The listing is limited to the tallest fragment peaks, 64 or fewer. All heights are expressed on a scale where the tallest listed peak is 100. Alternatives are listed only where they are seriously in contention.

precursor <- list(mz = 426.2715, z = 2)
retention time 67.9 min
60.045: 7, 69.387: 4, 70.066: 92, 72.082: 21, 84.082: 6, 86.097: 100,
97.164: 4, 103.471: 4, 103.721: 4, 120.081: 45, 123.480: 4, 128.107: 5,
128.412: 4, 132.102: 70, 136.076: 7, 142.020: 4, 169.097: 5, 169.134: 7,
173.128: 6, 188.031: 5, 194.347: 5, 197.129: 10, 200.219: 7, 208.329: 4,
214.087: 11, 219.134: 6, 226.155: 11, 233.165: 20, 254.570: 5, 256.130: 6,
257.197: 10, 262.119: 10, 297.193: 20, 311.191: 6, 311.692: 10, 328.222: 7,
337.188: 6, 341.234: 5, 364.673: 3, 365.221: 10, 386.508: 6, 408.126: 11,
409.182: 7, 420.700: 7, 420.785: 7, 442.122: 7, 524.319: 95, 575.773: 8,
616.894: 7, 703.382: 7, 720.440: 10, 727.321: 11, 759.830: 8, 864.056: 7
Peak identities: {"y1": 132.102, "y3": 328.222, "b2": 226.155, "b3": 297.193, "b6": 524.319, "b7++": 311.191, "b8": 720.440, "b4-NH3": 337.188, "b4-NH3++": 169.097, "int. PV-CO": 169.134, "int. PV": 197.129, "P immonium": 70.066, "V immonium": 72.082, "K-NH3 immonium": 84.082, "L/I immonium": 86.097}
Interpretation: KPAGGIPVL
Estimated confidence: firm
Share of listed intensity explained: 60%
Cleavages seen: 5 of 8
Protein: BPI fold-containing family B member 1 (BPIFB1, Q8TDL5)
Position in protein: 65-73
Observed mass: 850.528 Da

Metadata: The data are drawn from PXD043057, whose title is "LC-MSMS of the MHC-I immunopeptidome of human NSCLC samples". The sample originates from Homo sapiens. Experimental condition: material: lung tumor tissue; clinical group: non-small cell lung carcinoma; extract: MHC class I immunoprecipitation (W6/32), eluted peptides. The peptides under study were measured in the absence of a protease digestion step. The peptides were measured on orbitrap.